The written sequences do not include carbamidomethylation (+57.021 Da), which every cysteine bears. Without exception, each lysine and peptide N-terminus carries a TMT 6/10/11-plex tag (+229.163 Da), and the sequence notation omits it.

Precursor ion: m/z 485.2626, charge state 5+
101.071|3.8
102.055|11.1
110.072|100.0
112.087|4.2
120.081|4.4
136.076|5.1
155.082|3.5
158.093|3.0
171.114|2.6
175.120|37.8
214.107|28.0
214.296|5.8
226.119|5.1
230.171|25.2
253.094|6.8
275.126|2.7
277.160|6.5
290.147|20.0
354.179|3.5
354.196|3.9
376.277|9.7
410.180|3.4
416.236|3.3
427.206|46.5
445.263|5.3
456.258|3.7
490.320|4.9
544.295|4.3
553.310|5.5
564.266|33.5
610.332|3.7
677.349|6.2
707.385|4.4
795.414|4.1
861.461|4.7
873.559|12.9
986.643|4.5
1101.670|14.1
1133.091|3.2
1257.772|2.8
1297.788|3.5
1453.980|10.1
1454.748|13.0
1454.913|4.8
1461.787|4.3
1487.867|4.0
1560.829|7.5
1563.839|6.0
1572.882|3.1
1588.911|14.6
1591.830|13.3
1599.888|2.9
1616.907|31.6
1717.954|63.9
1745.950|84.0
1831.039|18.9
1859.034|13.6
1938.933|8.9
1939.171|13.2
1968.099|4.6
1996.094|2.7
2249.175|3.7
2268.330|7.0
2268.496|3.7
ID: NTAKLDRETEELHHDR
Conf.: 99%
Could also be: none found
Modifications: only the fixed ones
Molecular formula: C96[13C]8H170N30[15N]2O34
Calculated monoisotopic mass: 2421.2766 Da
Mass error: -0.0 ppm
Share of listed intensity explained: 75%
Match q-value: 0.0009
From protein: Endothelial differentiation-related factor 1 (EDF1, O60869)
Residues: 57-72
Species: Homo sapiens
Neutral mass: 2421.277 Da
Stretches of unproven order: N1-T2, A3-K4, E8-T9
Annotated peaks: 175.120 y1+ +R, 290.147 y2+ +D, 427.206 y3+ +H, 214.107 y3++, 564.266 y4+ +H, 677.349 y5+ +L, 445.263 b2+ +NT, 873.559 b4+ +AK, 986.643 b5+ +L, 1101.670 b6+ +D, 1257.772 b7+ +R, 1487.867 b9+ +ET, 1616.907 b10+ +E, 1745.950 b11+ +E, 1859.034 b12+ +L, 1996.094 b13+ +H, 158.093 y1-NH3+, 410.180 y3-NH3+, 1599.888 b10-NH3+, 1588.911 a10+, 1717.954 a11+, 1831.039 a12+, 1968.099 a13+, 253.094 internal HD, 275.126 internal HH, 102.055 immonium E, 110.072 immonium H, 112.087 immonium R-NH3, 230.171 tag ion

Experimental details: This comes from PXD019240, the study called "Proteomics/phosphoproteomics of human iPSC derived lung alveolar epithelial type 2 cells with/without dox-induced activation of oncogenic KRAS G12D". The biological material was derived from Homo sapiens. Sample conditions: strain: iPSC line with NKX2-1 GFP and SFTPC tdTomato reporters; material: iPSC-derived alveolar epithelial type 2 cells; genotype: doxycycline-inducible KRAS G12D in AAVS1; extract: whole proteome; tmt mix: doxycycline vs vehicle. Enzyme used for proteolysis: trypsin. MS used: Q Exactive HF-X. Charge deconvolution was applied to those fragments whose charge was readable.